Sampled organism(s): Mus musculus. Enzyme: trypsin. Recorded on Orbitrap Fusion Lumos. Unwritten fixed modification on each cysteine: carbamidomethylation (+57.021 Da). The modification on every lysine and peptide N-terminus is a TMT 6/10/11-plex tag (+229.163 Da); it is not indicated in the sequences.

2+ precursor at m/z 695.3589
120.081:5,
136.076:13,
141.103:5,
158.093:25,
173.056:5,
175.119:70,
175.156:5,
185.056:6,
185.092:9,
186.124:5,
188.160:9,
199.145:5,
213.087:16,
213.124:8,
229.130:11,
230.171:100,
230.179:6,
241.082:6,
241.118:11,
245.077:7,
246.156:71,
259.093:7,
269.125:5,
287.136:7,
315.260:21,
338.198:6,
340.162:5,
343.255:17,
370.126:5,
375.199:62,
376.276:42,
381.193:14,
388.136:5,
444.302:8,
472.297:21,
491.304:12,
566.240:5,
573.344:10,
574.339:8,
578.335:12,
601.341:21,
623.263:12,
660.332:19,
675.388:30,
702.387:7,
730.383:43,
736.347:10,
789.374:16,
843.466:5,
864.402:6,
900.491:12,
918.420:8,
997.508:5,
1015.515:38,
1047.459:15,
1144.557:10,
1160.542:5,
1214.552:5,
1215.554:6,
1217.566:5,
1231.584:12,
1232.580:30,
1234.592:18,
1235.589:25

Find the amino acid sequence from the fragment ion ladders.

The precursor has m/z 695.3589 and charge 2+, which gives a neutral mass of 1388.703 Da.

y-ion series, C-terminus onward, starting at 19.018 (water plus a proton):
y1 175.119: +156.101 = R
y2 246.156: +71.037 = A
y3 375.199: +129.043 = E
y? 660.332: +285.133 = perhaps E + R, or V + W (order unknown)
y? 789.374: +129.042 = E
y? 918.420: +129.046 = E
y? 1047.459: +129.039 = E
The gap from the last y ion to the whole peptide (MH+) is 342.25, which corresponds to L/I with the terminal +229.16

b series, N-terminal end first, starting from the mass of a proton (1.007):
b1 343.255: +342.248 = L/I with the terminal +229.16
b2 472.297: +129.042 = E
b3 601.341: +129.044 = E
b4 730.383: +129.042 = E
b5 843.466: +113.083 = L/I
b6 900.491: +57.025 = G
b7 1015.515: +115.024 = D
b8 1144.557: +129.042 = E
From the final b ion to the whole peptide (MH+ minus water): 227.14 = perhaps A + R, or L/I + N, or Q + V (order unknown)

Assigned peptide IEEELGDEAR, theoretical mass 1388.699 Da. Telling L from I takes more than these masses.

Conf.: 99%
Ion assignments: y1 (175.119); y2 (246.156); y3 (375.199); y6 (660.332); y7 (789.374); y8 (918.420); y9 (1047.459); b1 (343.255); b2 (472.297); b3 (601.341); b4 (730.383); b5 (843.466); b6 (900.491); b7 (1015.515); b8 (1144.557); y1-NH3 (158.093); y2-NH3 (229.130); b7-H2O (997.508); a1 (315.260); a2 (444.302); a3 (573.344); a4 (702.387); int GD (173.056); int EE-H2O (241.082); int DE (245.077); int EE (259.093); int EEE-H2O (370.126); int EEE (388.136); whole tag (230.171)